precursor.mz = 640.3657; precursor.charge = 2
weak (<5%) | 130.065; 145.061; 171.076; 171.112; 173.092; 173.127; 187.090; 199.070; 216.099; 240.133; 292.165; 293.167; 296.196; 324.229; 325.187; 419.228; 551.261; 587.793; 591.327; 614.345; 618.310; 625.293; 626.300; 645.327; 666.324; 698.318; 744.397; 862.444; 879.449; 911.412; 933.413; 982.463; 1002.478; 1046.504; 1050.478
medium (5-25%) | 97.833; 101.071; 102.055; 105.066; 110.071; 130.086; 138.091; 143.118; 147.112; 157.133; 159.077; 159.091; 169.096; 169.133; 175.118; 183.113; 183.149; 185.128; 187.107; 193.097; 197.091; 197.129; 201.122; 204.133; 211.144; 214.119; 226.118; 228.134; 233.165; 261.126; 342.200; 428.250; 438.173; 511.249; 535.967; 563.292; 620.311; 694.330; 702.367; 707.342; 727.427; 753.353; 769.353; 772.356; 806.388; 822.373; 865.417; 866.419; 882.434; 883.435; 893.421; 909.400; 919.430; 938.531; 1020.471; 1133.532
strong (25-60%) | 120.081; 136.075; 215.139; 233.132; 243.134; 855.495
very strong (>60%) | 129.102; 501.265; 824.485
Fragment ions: 147.112 (y1+), 501.265 (y4+), 614.345 (y5+), 727.427 (y6+), 824.485 (y7+), 938.531 (y8+), 243.134 (b2+), 342.200 (b3+), 129.102 (y1-H2O+), 130.086 (y1-NH3+), 215.139 (a2+), 324.229 (internal-PLI), 325.187 (internal-NPL), 101.071 (Q immonium), 102.055 (E immonium)
Rank 1: IEVNPLIPQEK - confident, 99%
Mods: none; Chemical formula: C58H98N14O18; Precursor mass error: -1.2 ppm; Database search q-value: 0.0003; Observed mass: 1278.717 Da; Residues the ladder does not order: I1-E2, P8-E10

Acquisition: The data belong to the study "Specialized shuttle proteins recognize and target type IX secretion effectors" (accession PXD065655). This sample is of Flavobacterium johnsoniae origin. Sample conditions: strain: CJ1827 (streptomycin-resistant derivative of ATCC 17061); material: cell lysate; medium: Casitone Yeast Extract (CYE); extract: anti-GFP co-immunoprecipitation after DSSO cross-linking. The proteins had been digested by trypsin. Spectrometer: Q Exactive Plus. Charge deconvolution was applied to those fragments whose charge was readable.